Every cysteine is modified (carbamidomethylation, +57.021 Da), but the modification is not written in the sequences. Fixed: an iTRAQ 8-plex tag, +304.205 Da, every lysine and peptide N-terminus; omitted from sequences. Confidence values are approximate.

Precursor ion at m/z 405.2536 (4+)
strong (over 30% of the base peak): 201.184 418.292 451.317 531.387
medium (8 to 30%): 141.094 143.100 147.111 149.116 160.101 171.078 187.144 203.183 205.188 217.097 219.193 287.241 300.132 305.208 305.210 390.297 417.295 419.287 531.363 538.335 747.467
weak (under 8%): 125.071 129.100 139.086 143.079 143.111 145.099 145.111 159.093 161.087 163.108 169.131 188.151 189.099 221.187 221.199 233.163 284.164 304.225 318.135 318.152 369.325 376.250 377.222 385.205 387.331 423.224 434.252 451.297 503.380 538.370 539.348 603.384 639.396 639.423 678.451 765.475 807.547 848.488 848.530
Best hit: LIFSTITSK [almost certain]
Modified residues: only the fixed ones | Monoisotopic mass: 1616.9963 Da | Bonds covered: 6 of 8 | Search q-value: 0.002 | From protein: AAA+ ATPase domain-containing protein (PSMC4, A0ABI8AID0) | Residues: 375-383 | Observed mass: 1616.985 Da | Stretches of unproven order: T5-I6, T7-S8
Identified fragments:
intact tag 305.210
a1 390.297
b1 418.292
y1 451.317
a2 503.380
b2 531.387
y3 639.396
b3 678.451
b4-H2O 747.467
b4 765.475
b5-H2O 848.530

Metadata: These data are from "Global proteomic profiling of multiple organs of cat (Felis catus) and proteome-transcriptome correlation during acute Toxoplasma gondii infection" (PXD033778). Sample origin: Felis catus. The sample: time: 7 days post-infection. Digestion of the proteins employed trypsin. Instrument for these spectra: TripleTOF 5600.